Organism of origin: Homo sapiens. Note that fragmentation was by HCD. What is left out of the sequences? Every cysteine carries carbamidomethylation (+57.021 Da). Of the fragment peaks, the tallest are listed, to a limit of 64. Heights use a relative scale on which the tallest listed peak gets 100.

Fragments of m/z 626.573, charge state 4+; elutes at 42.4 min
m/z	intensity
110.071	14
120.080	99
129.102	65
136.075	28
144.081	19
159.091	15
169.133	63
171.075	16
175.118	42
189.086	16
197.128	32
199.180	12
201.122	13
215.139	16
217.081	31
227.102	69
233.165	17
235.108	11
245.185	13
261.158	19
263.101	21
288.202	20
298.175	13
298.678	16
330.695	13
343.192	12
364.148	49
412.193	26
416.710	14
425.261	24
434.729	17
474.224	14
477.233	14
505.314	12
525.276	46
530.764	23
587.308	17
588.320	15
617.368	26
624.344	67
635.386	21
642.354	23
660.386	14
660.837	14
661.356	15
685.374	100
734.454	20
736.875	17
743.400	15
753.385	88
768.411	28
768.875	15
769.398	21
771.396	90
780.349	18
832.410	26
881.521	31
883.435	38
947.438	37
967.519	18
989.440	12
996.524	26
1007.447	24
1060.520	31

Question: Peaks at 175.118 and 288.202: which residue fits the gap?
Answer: The gap is 113.084, which matches leucine or isoleucine (L/I), residue mass 113.084.

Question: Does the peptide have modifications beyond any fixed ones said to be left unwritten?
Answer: Yes, oxidation on M16.

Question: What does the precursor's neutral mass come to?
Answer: With 1.00728 as the proton mass, (m/z − 1.00728) × 4 = 2502.263 Da.

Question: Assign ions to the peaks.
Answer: 685.374 is y5 | 120.080 is imm. F | 771.396 is b7 | 753.385 is b7-H2O | 227.102 is internal-EP | 624.344 is b6-H2O | 169.133 is internal-PV-CO | 364.148 is internal-TDF | 525.276 is b5-H2O | 175.118 is y1 | 883.435 is y7-CH4SO | 947.438 is y7 | 197.128 is internal-PV | 1060.520 is y8 | 217.081 is b2 | 768.411 is y6-CH4SO | 136.075 is imm. Y | 996.524 is y8-CH4SO | 412.193 is b4-H2O | 832.410 is y6 | 425.261 is y3 | 530.764 is y8^2+ | 642.354 is b6 | 263.101 is internal-DF | 288.202 is y2 | 261.158 is internal-FL | 967.519 is b9 | 434.729 is b8^2+ | 736.875 is y12-CH4SO^2+ | 233.165 is internal-FL-CO | 587.308 is y9^2+ | 189.086 is a2 | 743.400 is a7 | 768.875 is y12^2+ | 588.320 is y4 | 416.710 is y6^2+ | 660.837 is y10^2+ | 110.071 is imm. H | 477.233 is internal-TDFL | 474.224 is y7^2+ | 298.175 is internal-PVT | 201.122 is internal-VT | 343.192 is y5^2+ | 235.108 is internal-DF-CO

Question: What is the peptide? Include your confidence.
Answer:
* ESGRLVEPVTDFLLDM[+15.9949]PYHIR [0.99]

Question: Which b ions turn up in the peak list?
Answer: b2, b6, b7, b8 and b9.